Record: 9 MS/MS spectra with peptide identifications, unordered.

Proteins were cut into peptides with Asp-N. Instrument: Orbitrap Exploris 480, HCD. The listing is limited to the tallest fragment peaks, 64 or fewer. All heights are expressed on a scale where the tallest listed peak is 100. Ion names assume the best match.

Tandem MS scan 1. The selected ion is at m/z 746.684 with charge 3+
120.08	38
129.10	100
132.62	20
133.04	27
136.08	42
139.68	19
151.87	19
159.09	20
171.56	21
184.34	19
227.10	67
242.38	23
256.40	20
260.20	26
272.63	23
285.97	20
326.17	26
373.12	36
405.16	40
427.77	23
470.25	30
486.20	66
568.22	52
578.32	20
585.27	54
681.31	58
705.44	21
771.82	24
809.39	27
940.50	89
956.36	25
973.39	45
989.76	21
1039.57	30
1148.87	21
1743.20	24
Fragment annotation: 260.20 -> y2+ +KL, 940.50 -> y7+, 1039.57 -> y8+ +V, 373.12 -> b3+ +DPC(+57.02), 486.20 -> b4+ +L, 585.27 -> b5+ +V, 973.39 -> b8+ +C(+57.02)NN, 956.36 -> b8-NH3+, 326.17 -> int. PEV, 405.16 -> int. PFC(+57.02), 470.25 -> int. PC(+57.02)LV, 568.22 -> int. PFC(+57.02)Y, 681.31 -> int. PFC(+57.02)YI, 120.08 -> Imm-F, 133.04 -> Imm-C(cam), 136.08 -> Imm-Y
Candidate sequences:
1. DPC(+57.02)LVC(+57.02)NNPEVPFC(+57.02)YIKL, 90%
Cleavages seen: 7 of 17
Termini: one end was not made by the enzyme

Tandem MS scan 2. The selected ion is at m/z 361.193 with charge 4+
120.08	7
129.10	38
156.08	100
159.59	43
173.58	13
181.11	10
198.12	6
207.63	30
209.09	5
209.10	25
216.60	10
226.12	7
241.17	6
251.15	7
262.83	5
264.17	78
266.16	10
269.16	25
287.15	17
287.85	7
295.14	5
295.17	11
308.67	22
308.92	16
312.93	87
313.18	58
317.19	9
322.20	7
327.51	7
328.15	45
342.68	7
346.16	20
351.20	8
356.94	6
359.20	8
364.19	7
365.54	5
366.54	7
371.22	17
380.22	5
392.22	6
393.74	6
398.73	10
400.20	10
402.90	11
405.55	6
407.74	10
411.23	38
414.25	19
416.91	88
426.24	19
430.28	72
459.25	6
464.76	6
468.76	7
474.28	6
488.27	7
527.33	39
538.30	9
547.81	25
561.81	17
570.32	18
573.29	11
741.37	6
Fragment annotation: 156.08 -> y1+ +H, 269.16 -> y2+ +L, 400.20 -> y3+ +M, 741.37 -> y6+ +LNN, 209.10 -> b2+ +HA, 346.16 -> b3+ +H, 173.58 -> b3++, 459.25 -> b4+ +I, 573.29 -> b5+ +N, 287.15 -> b5++, 351.20 -> b6++ +K, 407.74 -> b7++ +L, 464.76 -> b8++ +N, 251.15 -> y2-H2O+, 328.15 -> b3-H2O+, 342.68 -> b6-NH3++, 398.73 -> b7-H2O++, 181.11 -> a2+, 356.94 -> p-NH3++++
Candidate sequences:
1. HAHINKLNNMLH, 99%
Cleavages seen: 10 of 11
Termini: one end was not made by the enzyme

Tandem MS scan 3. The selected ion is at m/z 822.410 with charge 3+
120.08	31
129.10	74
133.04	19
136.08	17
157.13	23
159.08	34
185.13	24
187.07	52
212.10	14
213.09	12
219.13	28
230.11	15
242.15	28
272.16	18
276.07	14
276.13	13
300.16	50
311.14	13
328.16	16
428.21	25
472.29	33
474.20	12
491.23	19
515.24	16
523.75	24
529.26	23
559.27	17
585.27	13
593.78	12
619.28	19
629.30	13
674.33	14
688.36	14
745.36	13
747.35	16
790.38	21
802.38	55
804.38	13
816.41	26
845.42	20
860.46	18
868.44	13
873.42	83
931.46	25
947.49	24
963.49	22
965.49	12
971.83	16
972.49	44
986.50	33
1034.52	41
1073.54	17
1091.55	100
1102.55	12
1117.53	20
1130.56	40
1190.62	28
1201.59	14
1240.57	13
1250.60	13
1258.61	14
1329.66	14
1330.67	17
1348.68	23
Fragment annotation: 219.13 -> y2+ +LS, 860.46 -> y8+, 947.49 -> y9+ +S, 1034.52 -> y10+ +S, 1091.55 -> y11+ +G, 1190.62 -> y12+ +V, 1348.68 -> y14+ +SA, 187.07 -> b2+ +DA, 300.16 -> b3+ +I, 428.21 -> b4+ +Q, 529.26 -> b5+ +T, 790.38 -> b7+ +NF, 1117.53 -> b10+ +QQA, 1073.54 -> y11-H2O+, 1330.67 -> y14-H2O+, 159.08 -> a2+, 272.16 -> a3+, 816.41 -> p-H2O+++, 212.10 -> int. ASA-H2O, 230.11 -> int. ASA, 328.16 -> int. QQA, 491.23 -> int. QTNF, 120.08 -> Imm-F
Candidate sequences:
1. DAIQTNFQQASAVGSSSRAQQALS, 99%
Cleavages seen: 12 of 23
Termini: one end was not made by the enzyme

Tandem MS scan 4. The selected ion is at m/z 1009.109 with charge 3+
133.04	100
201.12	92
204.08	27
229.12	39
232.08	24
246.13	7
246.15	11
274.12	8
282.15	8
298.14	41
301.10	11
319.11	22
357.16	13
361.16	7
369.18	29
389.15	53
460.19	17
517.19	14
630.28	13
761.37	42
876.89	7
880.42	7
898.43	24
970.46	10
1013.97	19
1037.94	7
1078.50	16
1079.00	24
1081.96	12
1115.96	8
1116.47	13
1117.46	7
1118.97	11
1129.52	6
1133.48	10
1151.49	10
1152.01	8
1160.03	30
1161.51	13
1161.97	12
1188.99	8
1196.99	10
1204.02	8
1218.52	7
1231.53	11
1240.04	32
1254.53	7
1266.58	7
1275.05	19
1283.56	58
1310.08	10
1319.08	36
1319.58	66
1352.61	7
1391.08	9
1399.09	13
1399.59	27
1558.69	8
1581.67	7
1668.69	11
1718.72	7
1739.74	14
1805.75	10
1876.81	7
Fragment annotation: 761.37 -> y6+, 898.43 -> y7+ +H, 1352.61 -> y11+, 970.46 -> y17++, 1013.97 -> y18++ +S, 1078.50 -> y19++ +E, 1160.03 -> y20++ +Y, 1240.04 -> y21++ +C(+57.02), 1283.56 -> y22++ +S, 1319.08 -> y23++ +A, 1399.09 -> y24++ +C(+57.02), 229.12 -> b2+ +DL, 389.15 -> b3+ +C(+57.02), 460.19 -> b4+ +A, 1231.53 -> y21-NH3++, 1275.05 -> y22-NH3++, 1310.08 -> y23-H2O++, 201.12 -> a2+, 361.16 -> a3+, 204.08 -> int. C(+57.02)A-CO, 232.08 -> int. C(+57.02)A, 246.13 -> int. LC(+57.02)-CO, 274.12 -> int. LC(+57.02), 301.10 -> int. C(+57.02)AS-H2O, 319.11 -> int. C(+57.02)AS, 357.16 -> int. PMQ, 517.19 -> int. PMQC(+57.02), 630.28 -> int. PMQC(+57.02)I, 133.04 -> Imm-C(cam), 1079.00 -> y19++ 13C, 1319.58 -> y23++ 13C, 1399.59 -> y24++ 13C
Candidate sequences:
1. DLC(+57.02)ASC(+57.02)YESGATTTRHTTDHPMQC(+57.02)IL, 90%
Cleavages seen: 11 of 25
Termini: one end was not made by the enzyme

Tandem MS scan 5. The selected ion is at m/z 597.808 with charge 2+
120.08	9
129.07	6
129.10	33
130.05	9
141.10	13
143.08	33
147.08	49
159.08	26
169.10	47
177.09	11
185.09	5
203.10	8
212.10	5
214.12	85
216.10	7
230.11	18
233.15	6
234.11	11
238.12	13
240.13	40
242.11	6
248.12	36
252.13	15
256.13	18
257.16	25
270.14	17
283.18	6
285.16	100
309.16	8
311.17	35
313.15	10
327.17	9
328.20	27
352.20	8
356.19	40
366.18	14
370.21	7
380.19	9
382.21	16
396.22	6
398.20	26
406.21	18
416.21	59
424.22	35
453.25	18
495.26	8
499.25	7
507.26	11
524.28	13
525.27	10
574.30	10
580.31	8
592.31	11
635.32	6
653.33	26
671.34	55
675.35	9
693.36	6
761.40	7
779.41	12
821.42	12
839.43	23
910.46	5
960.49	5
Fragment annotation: 147.08 -> y2+ +GA, 248.12 -> y3+ +T, 416.21 -> y5+ +PA, 671.34 -> y8+ +PGT, 839.43 -> y10+ +PA, 910.46 -> y11+ +A, 143.08 -> b2+ +AA, 214.12 -> b3+ +A, 285.16 -> b4+ +A, 356.19 -> b5+ +A, 453.25 -> b6+ +P, 524.28 -> b7+ +A, 779.41 -> b10+ +PGT, 129.07 -> y2-H2O+, 230.11 -> y3-H2O+, 398.20 -> y5-H2O+, 499.25 -> y6-H2O+, 653.33 -> y8-H2O+, 821.42 -> y10-H2O+, 761.40 -> b10-H2O+, 257.16 -> a4+, 328.20 -> a5+, 141.10 -> int. AP-CO, 159.08 -> int. GT, 169.10 -> int. AP, 238.12 -> int. PGT-H2O, 240.13 -> int. AAP, 252.13 -> int. TPA-H2O, 256.13 -> int. PGT, 270.14 -> int. TPA, 311.17 -> int. AAAP, 327.17 -> int. APGT, 424.22 -> int. PAPGT, 525.27 -> int. PGTPAT
Candidate sequences:
1. AAAAAPAPGTPATGA, 99%
Cleavages seen: 9 of 14
Termini: one end was not made by the enzyme

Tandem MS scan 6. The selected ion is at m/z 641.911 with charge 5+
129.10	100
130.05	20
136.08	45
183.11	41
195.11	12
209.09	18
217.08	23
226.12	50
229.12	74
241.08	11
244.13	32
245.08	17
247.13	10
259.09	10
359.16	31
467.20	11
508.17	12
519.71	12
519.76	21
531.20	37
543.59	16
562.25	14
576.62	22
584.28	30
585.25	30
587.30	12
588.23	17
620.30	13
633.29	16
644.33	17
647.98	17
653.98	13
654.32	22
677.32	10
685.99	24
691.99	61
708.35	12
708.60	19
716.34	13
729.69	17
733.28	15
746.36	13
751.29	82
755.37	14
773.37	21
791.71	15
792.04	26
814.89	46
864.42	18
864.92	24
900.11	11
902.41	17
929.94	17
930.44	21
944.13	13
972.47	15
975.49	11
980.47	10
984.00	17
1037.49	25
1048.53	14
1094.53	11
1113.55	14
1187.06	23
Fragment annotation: 247.13 -> y2+ +EV, 244.13 -> b2+ +DK, 359.16 -> b3+ +D, 531.20 -> b5+ +GN(+0.98), 588.23 -> b6+ +G, 751.29 -> b7+ +Y, 746.36 -> b14++, 814.89 -> b15++ +H, 543.59 -> b15+++, 864.42 -> b16++ +V, 576.62 -> b16+++, 929.94 -> b17++ +M, 620.30 -> b17+++, 980.47 -> b18++ +T, 653.98 -> b18+++, 1037.49 -> b19++ +N, 691.99 -> b19+++, 729.69 -> b20+++ +L, 1187.06 -> b22++ +GE, 791.71 -> b22+++, 944.13 -> b26+++, 229.12 -> y2-H2O+, 984.00 -> y17-NH3++, 1048.53 -> y18-NH3++, 226.12 -> b2-H2O+, 733.28 -> b7-H2O+, 467.20 -> b9-H2O++, 217.08 -> int. TD, 241.08 -> int. EE-H2O, 245.08 -> int. DE, 259.09 -> int. EE, 136.08 -> Imm-Y, 654.32 -> b18+++ 13C, 792.04 -> b22+++ 13C, 864.92 -> b16++ 13C, 930.44 -> b17++ 13C
Candidate sequences:
1. DKDGN(+0.98)GYISAAELRHVMTNLGEKLTDEEV, 95%
Cleavages seen: 15 of 28

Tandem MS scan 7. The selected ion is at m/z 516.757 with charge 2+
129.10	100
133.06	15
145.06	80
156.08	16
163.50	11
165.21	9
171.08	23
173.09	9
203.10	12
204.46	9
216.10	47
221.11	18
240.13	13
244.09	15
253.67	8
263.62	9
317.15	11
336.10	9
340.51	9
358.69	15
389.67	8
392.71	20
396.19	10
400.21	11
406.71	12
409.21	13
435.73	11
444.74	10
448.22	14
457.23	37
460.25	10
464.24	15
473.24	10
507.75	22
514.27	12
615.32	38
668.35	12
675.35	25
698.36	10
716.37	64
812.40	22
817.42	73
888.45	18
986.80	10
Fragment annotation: 221.11 -> y2+ +TT, 514.27 -> y4+ +RH, 615.32 -> y5+ +T, 716.37 -> y6+ +T, 358.69 -> y6++, 817.42 -> y7+ +T, 409.21 -> y7++, 888.45 -> y8+ +A, 444.74 -> y8++, 473.24 -> y9++ +G, 145.06 -> b2+ +SG, 216.10 -> b3+ +A, 317.15 -> b4+ +T, 675.35 -> b7+ +TTR, 812.40 -> b8+ +H, 406.71 -> b8++, 457.23 -> b9++ +T, 203.10 -> y2-H2O+, 698.36 -> y6-H2O+, 400.21 -> y7-H2O++, 435.73 -> y8-H2O++, 464.24 -> y9-H2O++, 448.22 -> b9-H2O++, 507.75 -> p-H2O++, 173.09 -> int. AT
Candidate sequences:
1. SGATTTRHTT, 99%
Cleavages seen: 9 of 9
Termini: one end was not made by the enzyme

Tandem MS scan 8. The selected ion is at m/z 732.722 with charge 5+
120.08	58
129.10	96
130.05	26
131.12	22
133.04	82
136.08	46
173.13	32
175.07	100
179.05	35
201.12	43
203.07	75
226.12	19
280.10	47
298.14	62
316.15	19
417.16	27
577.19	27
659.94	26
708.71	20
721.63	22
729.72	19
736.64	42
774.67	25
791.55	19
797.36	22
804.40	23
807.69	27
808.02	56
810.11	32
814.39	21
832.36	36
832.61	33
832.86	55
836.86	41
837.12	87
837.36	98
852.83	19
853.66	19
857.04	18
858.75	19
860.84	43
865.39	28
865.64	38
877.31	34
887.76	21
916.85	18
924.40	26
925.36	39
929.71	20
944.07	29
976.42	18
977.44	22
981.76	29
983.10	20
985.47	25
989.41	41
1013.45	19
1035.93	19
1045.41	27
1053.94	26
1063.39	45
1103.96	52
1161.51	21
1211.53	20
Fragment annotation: 179.05 -> y1+ +C(+57.02), 280.10 -> y2+ +T, 417.16 -> y3+ +H, 577.19 -> y4+ +C(+57.02), 877.31 -> y6+ +YH, 1063.39 -> y7+ +W, 860.84 -> y12++, 925.36 -> y13++ +E, 989.41 -> y14++ +K, 659.94 -> y14+++, 1103.96 -> y16++ +TQ, 807.69 -> y18+++ +TI, 203.07 -> b2+ +DS, 316.15 -> b3+ +L, 916.85 -> y13-NH3++, 298.14 -> b3-H2O+, 175.07 -> a2+, 120.08 -> Imm-F, 133.04 -> Imm-C(cam), 136.08 -> Imm-Y, 808.02 -> y18+++ 13C
Candidate sequences:
1. DSLC(+57.02)NKLC(+57.02)TFTITQKEFMNQHWYHC(+57.02)HTC(+57.02), 90%
Cleavages seen: 13 of 27
Termini: one end was not made by the enzyme

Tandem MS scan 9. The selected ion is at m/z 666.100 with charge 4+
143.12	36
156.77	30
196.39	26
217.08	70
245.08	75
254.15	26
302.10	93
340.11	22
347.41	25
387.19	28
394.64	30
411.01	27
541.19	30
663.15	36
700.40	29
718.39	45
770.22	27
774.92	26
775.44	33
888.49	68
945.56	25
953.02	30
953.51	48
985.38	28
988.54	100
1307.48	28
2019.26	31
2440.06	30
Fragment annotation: 700.40 -> y6+, 718.39 -> y12++, 774.92 -> y13++ +L, 888.49 -> y15++ +NL, 953.02 -> y16++ +E, 988.54 -> y17++ +A, 245.08 -> b2+ +DE, 302.10 -> b3+ +G, 217.08 -> a2+
Candidate sequences:
1. DEGIGTLAENLLEALREHPDVNKK, 90%
Cleavages seen: 8 of 23
Termini: one end was not made by the enzyme